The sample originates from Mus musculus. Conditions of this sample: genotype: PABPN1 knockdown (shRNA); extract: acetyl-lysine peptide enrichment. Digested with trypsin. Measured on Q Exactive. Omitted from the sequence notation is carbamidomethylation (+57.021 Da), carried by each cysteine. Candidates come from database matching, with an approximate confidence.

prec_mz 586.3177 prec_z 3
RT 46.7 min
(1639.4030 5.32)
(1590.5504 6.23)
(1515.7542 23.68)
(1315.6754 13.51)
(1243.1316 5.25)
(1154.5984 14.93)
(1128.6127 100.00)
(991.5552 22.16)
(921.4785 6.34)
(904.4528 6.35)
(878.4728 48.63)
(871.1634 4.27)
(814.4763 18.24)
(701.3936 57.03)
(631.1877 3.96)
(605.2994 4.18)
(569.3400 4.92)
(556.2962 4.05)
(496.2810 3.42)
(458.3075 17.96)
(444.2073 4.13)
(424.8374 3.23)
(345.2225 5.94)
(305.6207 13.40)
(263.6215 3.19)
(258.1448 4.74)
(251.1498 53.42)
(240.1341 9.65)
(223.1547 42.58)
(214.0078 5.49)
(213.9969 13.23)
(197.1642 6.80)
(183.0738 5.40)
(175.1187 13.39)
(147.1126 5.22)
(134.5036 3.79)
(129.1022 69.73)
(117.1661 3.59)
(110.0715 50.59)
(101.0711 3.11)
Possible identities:
* KIAEKDEEIDQLK[Acetyl]R (99%)
Modifications: acetylation on K13
Elemental formula: C75H129N21O27
Monoisotopic mass: 1755.9367 Da
Explained intensity: 23%
Bonds covered: 7 of 13
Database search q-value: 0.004
Observed mass: 1755.931 Da
Interpreted peaks:
101.0711 Imm-Q
175.1187 y1
345.2225 y2
444.2073 internal AEKD
458.3075 y3
569.3400 y4-17
701.3936 y5
814.4763 y6
1315.6754 y10
1515.7542 y12